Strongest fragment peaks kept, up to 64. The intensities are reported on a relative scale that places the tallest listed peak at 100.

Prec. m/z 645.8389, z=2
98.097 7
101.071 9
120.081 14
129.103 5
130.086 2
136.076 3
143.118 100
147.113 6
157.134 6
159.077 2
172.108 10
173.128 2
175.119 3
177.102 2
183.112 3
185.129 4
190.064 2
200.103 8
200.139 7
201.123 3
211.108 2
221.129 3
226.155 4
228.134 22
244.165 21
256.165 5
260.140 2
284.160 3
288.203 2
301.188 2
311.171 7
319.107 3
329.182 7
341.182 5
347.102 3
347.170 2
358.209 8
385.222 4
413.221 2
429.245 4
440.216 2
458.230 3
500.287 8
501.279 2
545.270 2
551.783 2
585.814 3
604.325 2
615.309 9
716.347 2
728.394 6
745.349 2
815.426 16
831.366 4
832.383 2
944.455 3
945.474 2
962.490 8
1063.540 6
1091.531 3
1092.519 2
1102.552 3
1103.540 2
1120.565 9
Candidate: [Carbamidomethyl]-LGTFSLDAANPK
Certainty: good, 85%
Not ruled out: something else, speculative, 15%
Modified residues: carbamidomethylation on the N-terminus
Elemental formula: C57H91N15O19
Theoretical neutral mass: 1289.6616 Da
Backbone bonds with an ion: 11 of 11
Precursor neutral mass: 1289.663 Da
Order not shown by the fragments: none
Assignments: 120.081 -> imm F, 129.103 -> y1-18, 130.086 -> y1-17, 143.118 -> a1, 147.113 -> y1, 159.077 -> int GT, 173.128 -> int SL-28, 183.112 -> int SL-18, 200.139 -> a2, 201.123 -> int SL, 226.155 -> y2-18, 228.134 -> b2, 244.165 -> y2, 301.188 -> a3, 311.171 -> b3-18, 329.182 -> b3, 341.182 -> y3-17, 358.209 -> y3, 429.245 -> y4, 500.287 -> y5, 545.270 -> b5-18, 551.783 -> y11-18(2+), 615.309 -> y6, 728.394 -> y7, 815.426 -> y8, 945.474 -> y9-17, 962.490 -> y9, 1063.540 -> y10, 1102.552 -> y11-18, 1103.540 -> y11-17, 1120.565 -> y11

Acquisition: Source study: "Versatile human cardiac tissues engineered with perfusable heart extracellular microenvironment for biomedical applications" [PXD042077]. Sample organism: Sus scrofa domesticus. Sample conditions: material: decellularized heart extracellular matrix hydrogel. Protease: trypsin. Spectra from Q Exactive HF, fragmentation method HCD.